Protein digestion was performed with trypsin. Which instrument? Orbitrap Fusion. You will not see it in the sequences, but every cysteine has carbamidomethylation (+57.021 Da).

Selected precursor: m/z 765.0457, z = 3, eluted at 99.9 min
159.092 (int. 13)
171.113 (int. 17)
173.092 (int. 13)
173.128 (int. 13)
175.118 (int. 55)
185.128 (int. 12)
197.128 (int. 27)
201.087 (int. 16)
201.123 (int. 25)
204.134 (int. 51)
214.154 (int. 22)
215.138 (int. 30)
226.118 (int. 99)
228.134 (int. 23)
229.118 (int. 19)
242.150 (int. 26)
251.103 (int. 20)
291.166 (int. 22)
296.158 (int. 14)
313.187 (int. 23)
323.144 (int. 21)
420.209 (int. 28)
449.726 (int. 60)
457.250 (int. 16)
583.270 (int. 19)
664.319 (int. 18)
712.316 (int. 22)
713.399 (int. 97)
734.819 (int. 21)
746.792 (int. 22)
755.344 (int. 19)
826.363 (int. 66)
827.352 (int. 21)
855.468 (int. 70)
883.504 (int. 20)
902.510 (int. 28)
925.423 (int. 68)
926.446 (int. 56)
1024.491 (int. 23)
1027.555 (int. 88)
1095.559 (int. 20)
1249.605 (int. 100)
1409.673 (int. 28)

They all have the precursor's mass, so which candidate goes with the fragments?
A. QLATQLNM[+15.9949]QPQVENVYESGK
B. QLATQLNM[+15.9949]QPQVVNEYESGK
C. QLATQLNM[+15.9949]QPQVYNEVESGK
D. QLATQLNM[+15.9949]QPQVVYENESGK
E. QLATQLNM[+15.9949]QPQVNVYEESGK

QLATQLNM[+15.9949]QPQVVNEYESGK, listed as B.

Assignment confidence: 99%
What each peak is: 204.134 y2, 214.154 a2, 242.150 b2, 291.166 y3, 296.158 b3-17, 313.187 b3, 420.209 y4, 583.270 y5, 712.316 y6, 826.363 y7, 925.423 y8, 1024.491 y9, 1249.605 y11